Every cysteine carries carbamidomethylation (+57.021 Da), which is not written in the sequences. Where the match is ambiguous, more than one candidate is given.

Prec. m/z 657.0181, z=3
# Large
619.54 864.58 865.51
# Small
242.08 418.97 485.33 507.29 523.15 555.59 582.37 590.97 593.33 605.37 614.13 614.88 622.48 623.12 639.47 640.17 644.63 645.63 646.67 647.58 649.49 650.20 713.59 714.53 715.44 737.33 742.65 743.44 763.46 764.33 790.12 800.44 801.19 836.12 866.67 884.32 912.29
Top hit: LKGADYVITGDVTEFGRK (prob. 0.90)
Modified residues: none | Formula: C88H141N23O28 | Calculated mass: 1968.0316 Da | Error: +0.4 ppm | Bond coverage: 7 of 17 | Protein: CsgG/HfaB family protein (C0Q88_08705, A0A2A4A9R8) | Order taken from the database: Y6-V12, T13-E14, F15-K18
Peaks accounted for:
| m/z | ion |
|---|---|
| 864.58 | y16++ |
| 619.54 | y17+++ |
| 836.12 | y15++ |
| 800.44 | y14++ |
| 507.29 | y4 |
| 485.33 | b5 |
| 242.08 | b2 |
| 737.33 | y6 |

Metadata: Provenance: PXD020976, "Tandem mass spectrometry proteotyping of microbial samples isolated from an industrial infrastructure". Proteins were subjected to digestion with trypsin. Data acquired on LTQ Orbitrap. Low-resolution MS/MS; allow 0.5 m/z on fragment masses.